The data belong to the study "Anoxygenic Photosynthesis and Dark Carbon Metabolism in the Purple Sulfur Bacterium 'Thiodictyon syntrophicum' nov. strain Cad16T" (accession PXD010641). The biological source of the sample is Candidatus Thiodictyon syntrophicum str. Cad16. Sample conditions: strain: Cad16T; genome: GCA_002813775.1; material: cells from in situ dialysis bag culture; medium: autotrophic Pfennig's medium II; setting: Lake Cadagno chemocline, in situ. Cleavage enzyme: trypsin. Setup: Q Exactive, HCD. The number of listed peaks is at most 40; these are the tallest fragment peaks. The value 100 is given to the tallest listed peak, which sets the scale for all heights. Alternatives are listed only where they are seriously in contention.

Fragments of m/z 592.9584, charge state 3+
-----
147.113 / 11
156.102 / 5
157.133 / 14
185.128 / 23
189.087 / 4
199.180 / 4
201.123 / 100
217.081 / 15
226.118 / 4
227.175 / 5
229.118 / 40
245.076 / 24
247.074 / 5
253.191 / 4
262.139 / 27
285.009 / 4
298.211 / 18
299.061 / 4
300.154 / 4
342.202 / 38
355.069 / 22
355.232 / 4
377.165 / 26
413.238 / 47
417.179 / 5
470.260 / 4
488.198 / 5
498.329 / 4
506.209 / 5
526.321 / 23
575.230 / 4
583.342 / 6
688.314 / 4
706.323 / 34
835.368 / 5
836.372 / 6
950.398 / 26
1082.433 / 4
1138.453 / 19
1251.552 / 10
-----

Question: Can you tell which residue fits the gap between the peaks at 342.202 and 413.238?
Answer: The match is alanine (A): gap 71.036, residue mass 71.037.

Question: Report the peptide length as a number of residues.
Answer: It contains 16 residues.

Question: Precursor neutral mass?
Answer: That works out to 1775.853 Da: (m/z − 1.00728) × 3.

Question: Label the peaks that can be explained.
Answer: 147.113 y1 +K | 262.139 y2 +D | 377.165 y3 +D | 189.087 y3^2 | 506.209 y4 +E | 706.323 y6 +LS | 835.368 y7 +E | 950.398 y8 +D | 1138.453 y10 +GM | 229.118 b2 +DI | 342.202 b3 +I | 413.238 b4 +A | 526.321 b5 +I | 488.198 y4-18 | 575.230 y5-18 | 688.314 y6-18 | 201.123 a2 | 498.329 a5 | 157.133 int(IA-28) | 185.128 int(IA) | 199.180 int(II-28) | 217.081 int(SE) | 227.175 int(II) | 245.076 int(DE) | 247.074 int(MD) | 298.211 int(IIA) | 355.232 int(AILG) | 417.179 int(LGMD)

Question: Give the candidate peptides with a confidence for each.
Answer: DIIAILGMDELSEDDK 0.99

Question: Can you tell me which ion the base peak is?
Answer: Identity of m/z 201.123: a2 - the first 2 residues (DI), charge 1+, minus CO.